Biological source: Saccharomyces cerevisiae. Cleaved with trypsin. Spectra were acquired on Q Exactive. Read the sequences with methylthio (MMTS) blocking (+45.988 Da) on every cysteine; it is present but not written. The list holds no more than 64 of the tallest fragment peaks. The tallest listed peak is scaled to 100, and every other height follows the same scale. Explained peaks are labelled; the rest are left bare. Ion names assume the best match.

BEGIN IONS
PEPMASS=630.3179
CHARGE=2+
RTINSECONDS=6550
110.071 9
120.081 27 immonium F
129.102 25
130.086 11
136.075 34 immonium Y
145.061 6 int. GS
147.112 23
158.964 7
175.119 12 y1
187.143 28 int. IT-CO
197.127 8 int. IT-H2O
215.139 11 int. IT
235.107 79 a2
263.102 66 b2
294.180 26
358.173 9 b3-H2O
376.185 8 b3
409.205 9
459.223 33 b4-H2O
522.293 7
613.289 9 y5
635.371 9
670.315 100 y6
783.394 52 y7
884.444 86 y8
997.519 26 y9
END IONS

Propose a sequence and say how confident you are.
1) DFITLGSSTYR - 0.99

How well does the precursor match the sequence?
Taking 630.3170 as the calculated m/z, the error equals +1.5 ppm.

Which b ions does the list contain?
b2 and b3.